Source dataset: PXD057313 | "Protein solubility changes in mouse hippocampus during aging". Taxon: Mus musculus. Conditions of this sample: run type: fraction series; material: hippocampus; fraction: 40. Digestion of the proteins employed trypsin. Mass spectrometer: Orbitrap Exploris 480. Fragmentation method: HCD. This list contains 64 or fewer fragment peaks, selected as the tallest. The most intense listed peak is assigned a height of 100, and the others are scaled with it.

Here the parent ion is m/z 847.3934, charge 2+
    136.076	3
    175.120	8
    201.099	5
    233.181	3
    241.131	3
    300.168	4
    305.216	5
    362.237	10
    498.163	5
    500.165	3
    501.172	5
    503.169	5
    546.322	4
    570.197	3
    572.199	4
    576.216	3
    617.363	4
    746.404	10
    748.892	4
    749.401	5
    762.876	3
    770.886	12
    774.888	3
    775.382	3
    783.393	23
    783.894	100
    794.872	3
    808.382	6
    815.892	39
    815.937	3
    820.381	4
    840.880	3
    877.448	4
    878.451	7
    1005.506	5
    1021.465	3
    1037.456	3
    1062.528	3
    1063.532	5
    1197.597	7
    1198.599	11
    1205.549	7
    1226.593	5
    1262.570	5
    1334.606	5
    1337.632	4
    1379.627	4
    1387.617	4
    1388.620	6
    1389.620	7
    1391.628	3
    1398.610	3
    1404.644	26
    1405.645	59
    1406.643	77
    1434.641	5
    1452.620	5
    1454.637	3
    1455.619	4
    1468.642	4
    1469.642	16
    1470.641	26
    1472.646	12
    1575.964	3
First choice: (tmtpro)-GPSAEMQGYM(ox)M(ox)R, 0.90
Elemental formula: C63[13C]7H113N17[15N]2O23S3 | Calculated mass: 1692.7594 Da | Explained intensity: 9% | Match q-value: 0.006
Labelled peaks:
- 136.076: imm. Y
- 175.120: y1
- 305.216: whole tag
- 362.237: b1
- 546.322: b3
- 617.363: b4
- 746.404: b5
- 877.448: b6
- 1005.506: b7
- 1062.528: b8